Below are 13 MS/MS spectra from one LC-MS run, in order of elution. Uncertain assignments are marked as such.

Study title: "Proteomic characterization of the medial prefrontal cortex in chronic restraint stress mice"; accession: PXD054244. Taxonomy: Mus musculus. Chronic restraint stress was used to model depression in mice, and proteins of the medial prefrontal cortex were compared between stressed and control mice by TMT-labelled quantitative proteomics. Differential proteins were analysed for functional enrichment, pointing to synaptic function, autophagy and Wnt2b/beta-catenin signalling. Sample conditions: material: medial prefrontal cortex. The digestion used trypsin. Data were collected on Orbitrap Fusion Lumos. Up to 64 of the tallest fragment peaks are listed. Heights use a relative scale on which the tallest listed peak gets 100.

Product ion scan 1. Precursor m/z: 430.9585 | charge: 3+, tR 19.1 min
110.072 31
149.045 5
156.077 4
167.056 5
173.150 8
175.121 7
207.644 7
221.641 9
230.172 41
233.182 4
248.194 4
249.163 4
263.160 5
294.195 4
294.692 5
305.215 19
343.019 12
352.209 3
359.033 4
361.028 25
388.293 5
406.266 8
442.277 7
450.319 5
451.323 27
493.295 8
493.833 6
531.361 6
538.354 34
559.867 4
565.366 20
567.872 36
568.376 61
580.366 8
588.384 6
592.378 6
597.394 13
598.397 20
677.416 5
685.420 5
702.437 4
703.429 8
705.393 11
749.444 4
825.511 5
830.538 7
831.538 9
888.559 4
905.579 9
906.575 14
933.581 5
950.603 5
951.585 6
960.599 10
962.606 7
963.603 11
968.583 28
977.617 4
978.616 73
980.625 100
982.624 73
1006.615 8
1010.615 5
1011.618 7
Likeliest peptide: no confident match

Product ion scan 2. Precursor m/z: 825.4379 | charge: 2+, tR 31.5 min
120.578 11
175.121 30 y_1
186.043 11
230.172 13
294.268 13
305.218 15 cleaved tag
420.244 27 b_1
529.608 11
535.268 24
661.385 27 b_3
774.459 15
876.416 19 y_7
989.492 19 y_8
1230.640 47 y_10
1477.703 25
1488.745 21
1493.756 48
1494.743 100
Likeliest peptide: (+304.21)-DLQLQC(+57.02)EANVR - likely, 80%

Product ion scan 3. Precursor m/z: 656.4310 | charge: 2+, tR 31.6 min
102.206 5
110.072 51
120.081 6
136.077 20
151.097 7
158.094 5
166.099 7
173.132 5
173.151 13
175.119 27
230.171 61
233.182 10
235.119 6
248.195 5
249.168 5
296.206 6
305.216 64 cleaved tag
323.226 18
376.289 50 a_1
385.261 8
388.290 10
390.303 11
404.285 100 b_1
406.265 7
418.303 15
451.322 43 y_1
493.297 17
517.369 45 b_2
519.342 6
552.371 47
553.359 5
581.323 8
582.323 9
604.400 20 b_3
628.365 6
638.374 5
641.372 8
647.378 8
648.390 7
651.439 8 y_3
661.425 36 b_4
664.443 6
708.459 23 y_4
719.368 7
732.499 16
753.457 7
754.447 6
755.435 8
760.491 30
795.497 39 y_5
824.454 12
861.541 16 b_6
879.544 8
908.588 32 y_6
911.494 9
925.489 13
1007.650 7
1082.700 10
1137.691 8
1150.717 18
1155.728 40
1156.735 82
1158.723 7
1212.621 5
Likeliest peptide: (+304.21)-VLSGLSK(+304.21) - possible, 50%

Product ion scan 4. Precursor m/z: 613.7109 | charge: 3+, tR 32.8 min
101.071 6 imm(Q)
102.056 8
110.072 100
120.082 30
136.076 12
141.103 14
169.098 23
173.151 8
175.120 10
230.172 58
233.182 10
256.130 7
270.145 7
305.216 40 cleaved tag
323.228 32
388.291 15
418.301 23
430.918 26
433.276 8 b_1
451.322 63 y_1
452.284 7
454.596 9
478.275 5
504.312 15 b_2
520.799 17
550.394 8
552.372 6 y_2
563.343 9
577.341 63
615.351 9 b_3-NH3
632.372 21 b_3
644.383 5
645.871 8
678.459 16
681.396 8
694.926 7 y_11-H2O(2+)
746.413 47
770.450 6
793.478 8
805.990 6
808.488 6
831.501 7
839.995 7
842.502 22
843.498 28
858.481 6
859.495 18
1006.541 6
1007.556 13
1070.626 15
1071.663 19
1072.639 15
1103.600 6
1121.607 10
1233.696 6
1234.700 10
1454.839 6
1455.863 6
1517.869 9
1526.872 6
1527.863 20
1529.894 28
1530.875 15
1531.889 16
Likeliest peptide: (+304.21)-QAQVIVLSSGTK(+304.21) - unlikely, 25%

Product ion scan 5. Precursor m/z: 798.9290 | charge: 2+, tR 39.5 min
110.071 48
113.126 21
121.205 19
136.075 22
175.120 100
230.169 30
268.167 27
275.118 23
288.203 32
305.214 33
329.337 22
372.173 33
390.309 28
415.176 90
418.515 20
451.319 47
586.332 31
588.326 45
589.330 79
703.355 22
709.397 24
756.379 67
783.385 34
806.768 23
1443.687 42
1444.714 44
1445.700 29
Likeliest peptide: unassigned

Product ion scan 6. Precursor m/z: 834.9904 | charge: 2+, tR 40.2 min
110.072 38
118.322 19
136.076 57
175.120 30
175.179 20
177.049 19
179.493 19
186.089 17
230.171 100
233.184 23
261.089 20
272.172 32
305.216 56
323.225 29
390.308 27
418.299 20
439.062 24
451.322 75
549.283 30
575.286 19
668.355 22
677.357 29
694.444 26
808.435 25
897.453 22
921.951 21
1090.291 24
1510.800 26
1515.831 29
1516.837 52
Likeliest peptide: unidentified

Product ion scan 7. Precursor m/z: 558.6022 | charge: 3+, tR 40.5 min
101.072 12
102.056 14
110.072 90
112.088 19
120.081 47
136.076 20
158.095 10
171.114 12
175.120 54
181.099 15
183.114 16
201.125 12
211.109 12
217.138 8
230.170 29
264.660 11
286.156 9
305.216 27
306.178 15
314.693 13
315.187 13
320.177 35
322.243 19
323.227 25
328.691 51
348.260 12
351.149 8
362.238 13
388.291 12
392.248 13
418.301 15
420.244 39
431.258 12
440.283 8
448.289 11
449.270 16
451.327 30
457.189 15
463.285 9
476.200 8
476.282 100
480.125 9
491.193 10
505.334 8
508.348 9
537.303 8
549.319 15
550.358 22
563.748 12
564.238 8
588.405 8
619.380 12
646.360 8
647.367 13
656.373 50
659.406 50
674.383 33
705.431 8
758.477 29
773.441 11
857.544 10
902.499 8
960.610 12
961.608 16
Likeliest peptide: not identified

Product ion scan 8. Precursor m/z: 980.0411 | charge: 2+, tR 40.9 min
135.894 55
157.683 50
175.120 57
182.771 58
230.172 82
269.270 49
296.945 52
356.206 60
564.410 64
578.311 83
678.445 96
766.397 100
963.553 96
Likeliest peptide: no confident match

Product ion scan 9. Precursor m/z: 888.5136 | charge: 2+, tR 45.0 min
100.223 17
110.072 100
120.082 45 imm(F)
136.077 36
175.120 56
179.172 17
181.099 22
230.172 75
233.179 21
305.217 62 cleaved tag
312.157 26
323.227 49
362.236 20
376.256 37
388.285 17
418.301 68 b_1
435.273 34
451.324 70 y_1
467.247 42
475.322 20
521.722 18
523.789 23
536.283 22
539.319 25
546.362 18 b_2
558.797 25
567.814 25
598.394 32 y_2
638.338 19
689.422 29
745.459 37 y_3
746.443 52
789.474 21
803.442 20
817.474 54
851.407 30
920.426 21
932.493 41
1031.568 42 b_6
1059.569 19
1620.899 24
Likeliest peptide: (+304.21)-LQEQEVFFK(+304.21) - probable, 85%
Modifications: a TMTpro tag on the N-terminus and a TMTpro tag on K9
Precursor error: +0.7 ppm
Cleavages seen: 5 of 8

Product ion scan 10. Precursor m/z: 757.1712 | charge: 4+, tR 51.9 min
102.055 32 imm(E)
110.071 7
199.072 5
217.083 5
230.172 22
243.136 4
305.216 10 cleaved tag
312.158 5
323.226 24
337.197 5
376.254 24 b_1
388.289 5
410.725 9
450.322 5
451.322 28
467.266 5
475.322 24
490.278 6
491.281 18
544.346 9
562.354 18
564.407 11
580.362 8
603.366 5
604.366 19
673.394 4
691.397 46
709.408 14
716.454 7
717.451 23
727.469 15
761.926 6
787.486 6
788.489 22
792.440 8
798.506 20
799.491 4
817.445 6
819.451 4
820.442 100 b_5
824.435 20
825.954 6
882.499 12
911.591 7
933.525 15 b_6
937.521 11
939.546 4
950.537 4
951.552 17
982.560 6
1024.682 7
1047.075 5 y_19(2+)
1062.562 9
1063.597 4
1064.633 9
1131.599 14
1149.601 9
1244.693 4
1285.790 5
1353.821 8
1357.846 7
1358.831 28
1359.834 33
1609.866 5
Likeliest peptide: (+304.21)-ASDEIIGLSYGVVTPMLNPIIYSLR - possible, 50%; alternatively (+304.21)-LGNK(+304.21)ESGSVNGPSRGGAEDPGK(+304.21) - unlikely, 5%
Another precursor seems to contribute: (+304.21)-ADLIAYLK(+304.21) (2+), giving y_1 451.322, b_2 491.281, y_2 564.407, b_3 604.366, b_4 717.451, y_3 727.469, b_5 788.489, y_4 798.506, y_5 911.591, b_6 951.552, y_6 1024.682, b_7 1064.633

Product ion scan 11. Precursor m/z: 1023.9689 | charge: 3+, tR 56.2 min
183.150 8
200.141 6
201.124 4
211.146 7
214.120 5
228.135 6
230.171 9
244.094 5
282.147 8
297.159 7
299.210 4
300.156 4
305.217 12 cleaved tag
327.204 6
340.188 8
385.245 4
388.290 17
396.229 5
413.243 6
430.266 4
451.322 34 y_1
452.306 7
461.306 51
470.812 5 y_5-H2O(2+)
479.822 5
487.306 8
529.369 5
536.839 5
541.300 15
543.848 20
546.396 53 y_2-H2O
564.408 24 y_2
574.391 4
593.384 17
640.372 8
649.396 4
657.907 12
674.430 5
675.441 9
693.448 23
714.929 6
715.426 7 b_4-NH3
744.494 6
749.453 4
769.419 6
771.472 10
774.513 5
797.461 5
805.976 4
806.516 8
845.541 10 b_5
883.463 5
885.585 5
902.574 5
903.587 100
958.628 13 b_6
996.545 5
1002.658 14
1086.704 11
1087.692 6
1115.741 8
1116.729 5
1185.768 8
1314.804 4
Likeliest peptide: (+304.21)-LSNLLLEPLGFLLERVRHTLK(+304.21) - possible, 60%

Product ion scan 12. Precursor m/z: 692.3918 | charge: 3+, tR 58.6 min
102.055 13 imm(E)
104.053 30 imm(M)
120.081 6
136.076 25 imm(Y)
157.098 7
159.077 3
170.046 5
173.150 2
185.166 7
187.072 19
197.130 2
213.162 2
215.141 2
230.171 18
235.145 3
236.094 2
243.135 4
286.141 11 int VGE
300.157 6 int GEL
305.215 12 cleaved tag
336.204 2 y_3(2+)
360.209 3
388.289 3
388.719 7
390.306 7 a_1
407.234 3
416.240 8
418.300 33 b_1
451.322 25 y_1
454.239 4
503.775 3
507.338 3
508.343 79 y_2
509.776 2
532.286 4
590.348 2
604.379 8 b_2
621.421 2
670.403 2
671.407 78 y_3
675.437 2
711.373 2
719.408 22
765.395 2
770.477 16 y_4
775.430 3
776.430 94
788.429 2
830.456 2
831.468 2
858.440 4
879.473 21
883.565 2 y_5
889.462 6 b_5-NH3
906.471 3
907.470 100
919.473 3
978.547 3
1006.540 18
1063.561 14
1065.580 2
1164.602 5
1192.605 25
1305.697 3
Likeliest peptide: (+304.21)-IWNGMVGELVYGK(+304.21) as its M+1 isotope - probable, 85%
Modifications: a TMTpro tag on the N-terminus and a TMTpro tag on K13
Cleavages seen: 7 of 12

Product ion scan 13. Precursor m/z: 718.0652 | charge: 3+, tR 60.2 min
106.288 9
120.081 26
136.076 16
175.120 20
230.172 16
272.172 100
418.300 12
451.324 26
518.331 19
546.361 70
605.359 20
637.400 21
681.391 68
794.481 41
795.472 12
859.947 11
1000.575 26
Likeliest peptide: no confident match